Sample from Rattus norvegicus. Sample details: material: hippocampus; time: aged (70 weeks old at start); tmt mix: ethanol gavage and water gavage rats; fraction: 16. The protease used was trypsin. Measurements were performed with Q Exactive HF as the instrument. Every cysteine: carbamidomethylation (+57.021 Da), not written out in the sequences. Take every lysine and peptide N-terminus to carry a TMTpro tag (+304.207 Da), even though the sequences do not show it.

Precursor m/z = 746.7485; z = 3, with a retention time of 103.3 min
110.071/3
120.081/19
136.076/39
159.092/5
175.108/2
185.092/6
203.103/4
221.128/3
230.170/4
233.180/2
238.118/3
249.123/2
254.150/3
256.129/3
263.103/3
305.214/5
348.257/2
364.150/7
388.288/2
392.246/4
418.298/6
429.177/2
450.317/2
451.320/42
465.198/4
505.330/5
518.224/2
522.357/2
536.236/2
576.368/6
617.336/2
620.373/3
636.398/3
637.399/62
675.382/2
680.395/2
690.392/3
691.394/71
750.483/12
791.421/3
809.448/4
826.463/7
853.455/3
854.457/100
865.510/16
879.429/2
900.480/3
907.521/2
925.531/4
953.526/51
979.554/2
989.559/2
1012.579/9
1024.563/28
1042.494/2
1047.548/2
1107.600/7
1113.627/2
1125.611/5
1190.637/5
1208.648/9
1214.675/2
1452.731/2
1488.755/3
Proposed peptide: SIADYVATTFDIWK
Assignment confidence: secure
Could also be: none
Modifications: only the fixed ones; Monoisotopic mass: 2237.2229 Da; Intensity explained: 87%; Bond coverage: 13 of 13; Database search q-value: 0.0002; From protein: FAST kinase domain-containing protein 2, mitochondrial (Fastkd2, Q5M7V7); Observed mass: 2237.224 Da; Order taken from the database: none
Labelled peaks: y1 at 451.32, y2 at 637.40, y3 at 750.48, y4 at 865.51, y5 at 1012.58, y6 at 1113.63, y7 at 1214.68, b1 at 392.25, b2 at 505.33, b3 at 576.37, b4 at 691.39, b5 at 854.46, b6 at 953.53, b7 at 1024.56, b8 at 1125.61, b11 at 1488.76, y2-NH3 at 620.37, b8-H2O at 1107.60, b9-H2O at 1208.65, a5 at 826.46, a6 at 925.53, int(TT-CO) at 175.11, int(TT-H2O) at 185.09, int(TT) at 203.10, int(TF-CO) at 221.13, int(TF) at 249.12, int(FD) at 263.10, int(TFD) at 364.15, int(TTFD) at 465.20, imm(F) at 120.08, imm(Y) at 136.08, imm(W) at 159.09, intact tag at 305.21